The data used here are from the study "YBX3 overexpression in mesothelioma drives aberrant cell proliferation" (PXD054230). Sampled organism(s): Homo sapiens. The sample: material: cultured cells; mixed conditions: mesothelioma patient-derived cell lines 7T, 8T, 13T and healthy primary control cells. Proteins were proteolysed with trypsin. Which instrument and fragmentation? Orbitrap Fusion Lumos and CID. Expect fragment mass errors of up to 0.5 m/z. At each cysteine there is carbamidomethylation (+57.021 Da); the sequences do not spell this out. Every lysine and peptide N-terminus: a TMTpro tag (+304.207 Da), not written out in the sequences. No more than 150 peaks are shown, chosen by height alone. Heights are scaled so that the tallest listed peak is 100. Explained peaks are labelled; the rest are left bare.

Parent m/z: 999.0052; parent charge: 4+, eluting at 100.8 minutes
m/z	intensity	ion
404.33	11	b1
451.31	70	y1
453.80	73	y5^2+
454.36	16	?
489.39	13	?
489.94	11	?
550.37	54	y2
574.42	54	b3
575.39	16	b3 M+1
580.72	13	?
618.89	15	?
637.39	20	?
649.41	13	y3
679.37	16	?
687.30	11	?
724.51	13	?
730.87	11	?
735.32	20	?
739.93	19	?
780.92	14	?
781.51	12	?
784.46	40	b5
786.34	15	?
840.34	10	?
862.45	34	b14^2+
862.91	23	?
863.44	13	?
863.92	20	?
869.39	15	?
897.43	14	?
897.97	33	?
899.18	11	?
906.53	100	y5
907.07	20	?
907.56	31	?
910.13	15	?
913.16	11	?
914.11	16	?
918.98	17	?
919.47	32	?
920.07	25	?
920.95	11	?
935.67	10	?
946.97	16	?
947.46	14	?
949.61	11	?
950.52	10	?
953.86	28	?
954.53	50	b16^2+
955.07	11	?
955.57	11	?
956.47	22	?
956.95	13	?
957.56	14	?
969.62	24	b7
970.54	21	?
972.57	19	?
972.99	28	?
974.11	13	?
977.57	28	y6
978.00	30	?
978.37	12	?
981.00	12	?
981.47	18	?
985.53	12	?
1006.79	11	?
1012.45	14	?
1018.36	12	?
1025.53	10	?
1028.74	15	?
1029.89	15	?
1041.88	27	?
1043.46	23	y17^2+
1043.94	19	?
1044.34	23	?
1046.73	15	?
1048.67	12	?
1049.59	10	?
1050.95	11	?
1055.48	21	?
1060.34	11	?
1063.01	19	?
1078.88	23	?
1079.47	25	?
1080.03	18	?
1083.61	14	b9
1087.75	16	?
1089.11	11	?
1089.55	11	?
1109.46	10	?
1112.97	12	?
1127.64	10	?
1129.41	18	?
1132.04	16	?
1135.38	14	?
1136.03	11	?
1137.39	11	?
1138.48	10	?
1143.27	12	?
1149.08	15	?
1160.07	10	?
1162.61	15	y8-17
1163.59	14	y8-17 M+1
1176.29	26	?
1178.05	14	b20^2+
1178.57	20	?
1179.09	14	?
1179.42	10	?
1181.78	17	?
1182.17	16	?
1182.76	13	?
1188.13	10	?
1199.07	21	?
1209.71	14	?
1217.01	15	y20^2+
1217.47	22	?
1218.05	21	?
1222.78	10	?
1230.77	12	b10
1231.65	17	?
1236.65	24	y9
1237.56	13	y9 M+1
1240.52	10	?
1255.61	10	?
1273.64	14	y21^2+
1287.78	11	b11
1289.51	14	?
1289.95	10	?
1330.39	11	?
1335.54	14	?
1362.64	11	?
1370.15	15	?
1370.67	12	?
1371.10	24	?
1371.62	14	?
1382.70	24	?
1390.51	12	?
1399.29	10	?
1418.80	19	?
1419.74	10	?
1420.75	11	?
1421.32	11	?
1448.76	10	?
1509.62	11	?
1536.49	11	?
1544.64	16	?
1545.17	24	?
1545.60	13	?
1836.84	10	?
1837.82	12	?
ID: VGLPIGQGGFGCIYLADMNSSESVGSDAPCVVK - 0.99
PTMs: only the fixed ones
Formula: C161[13C]14H280N40[15N]4O55S3
Error: -1.6 ppm
Matched intensity: 28%
Bonds covered: 18 of 32
Protein match: Serine/threonine-protein kinase VRK1 (VRK1, Q99986)
Residues: 39-71
Organism: Homo sapiens
Observed mass: 3991.992 Da